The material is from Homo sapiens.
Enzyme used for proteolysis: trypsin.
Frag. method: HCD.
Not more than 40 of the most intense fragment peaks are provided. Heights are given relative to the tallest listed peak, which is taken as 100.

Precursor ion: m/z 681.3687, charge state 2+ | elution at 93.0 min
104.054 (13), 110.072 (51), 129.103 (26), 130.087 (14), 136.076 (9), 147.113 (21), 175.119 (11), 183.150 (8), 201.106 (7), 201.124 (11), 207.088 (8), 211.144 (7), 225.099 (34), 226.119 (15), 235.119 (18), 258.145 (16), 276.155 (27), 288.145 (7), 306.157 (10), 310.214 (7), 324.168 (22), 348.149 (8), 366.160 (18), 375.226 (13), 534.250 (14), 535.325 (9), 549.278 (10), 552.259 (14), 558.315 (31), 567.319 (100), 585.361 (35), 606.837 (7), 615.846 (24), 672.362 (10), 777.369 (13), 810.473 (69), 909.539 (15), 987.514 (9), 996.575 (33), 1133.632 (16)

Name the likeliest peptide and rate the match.
MPHSVPQPLVEK - 99%

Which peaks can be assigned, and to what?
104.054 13 M immonium
110.072 51 H immonium
129.103 26 y1-H2O
130.087 14 y1-NH3
136.076 9 ?
147.113 21 y1
175.119 11 ?
183.150 8 PL-CO internal
201.106 7 a2
201.124 11 ?
207.088 8 HS-H2O internal
211.144 7 PL internal
225.099 34 HS internal
226.119 15 PQ internal
235.119 18 PH internal
258.145 16 y2-H2O
276.155 27 y2
288.145 7 ?
306.157 10 HSV-H2O internal
310.214 7 PLV internal
324.168 22 HSV internal
348.149 8 b3-H2O
366.160 18 b3
375.226 13 y3
534.250 14 b5-H2O
535.325 9 PQPLV internal
549.278 10 ?
552.259 14 b5
558.315 31 y10-H2O^2
567.319 100 y10^2
585.361 35 y5
606.837 7 y11-H2O^2
615.846 24 y11^2
672.362 10 p-H2O^2
777.369 13 b7
810.473 69 y7
909.539 15 y8
987.514 9 b9
996.575 33 y9
1133.632 16 y10

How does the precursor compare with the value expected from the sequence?
With a calculated m/z of 681.3659, the error comes to +4.1 ppm.

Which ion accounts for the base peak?
The m/z 567.319 peak is y10^2, meaning the last 10 residues (HSVPQPLVEK), charge 2+.